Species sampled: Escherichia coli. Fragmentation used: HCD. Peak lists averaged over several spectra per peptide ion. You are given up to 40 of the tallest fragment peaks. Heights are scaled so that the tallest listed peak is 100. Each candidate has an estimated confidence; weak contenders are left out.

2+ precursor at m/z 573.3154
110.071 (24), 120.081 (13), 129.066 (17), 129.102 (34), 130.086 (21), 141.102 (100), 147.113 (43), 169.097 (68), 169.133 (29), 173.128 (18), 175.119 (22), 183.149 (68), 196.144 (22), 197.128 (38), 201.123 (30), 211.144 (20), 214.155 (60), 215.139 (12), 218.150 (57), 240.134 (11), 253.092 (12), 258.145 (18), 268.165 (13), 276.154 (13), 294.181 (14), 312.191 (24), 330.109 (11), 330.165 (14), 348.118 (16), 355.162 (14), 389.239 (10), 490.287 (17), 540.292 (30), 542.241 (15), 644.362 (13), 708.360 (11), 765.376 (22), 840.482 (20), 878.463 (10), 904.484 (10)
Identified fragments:
| m/z | ion |
|---|---|
| 147.113 | y1 +K |
| 276.154 | y2 +E |
| 389.239 | y3 +L |
| 490.287 | y4 +T |
| 708.360 | y6 +AM(+15.99) |
| 904.484 | y8 +PV |
| 129.102 | y1-H2O |
| 130.086 | y1-NH3 |
| 258.145 | y2-H2O |
| 644.362 | y6-CH4SO |
| 840.482 | y8-CH4SO |
| 214.155 | a2 |
| 268.165 | int(PVA) |
ID: QIPVAM(+15.99)TLEK, probability 99%
Calculated mass: 1144.6162 Da
Backbone bonds with an ion: 6 of 9
Source protein: Homoserine kinase (thrB, P00547)
Residues: 79-88
Residues the ladder does not order: Q1-I2, P3-V4, A5-M6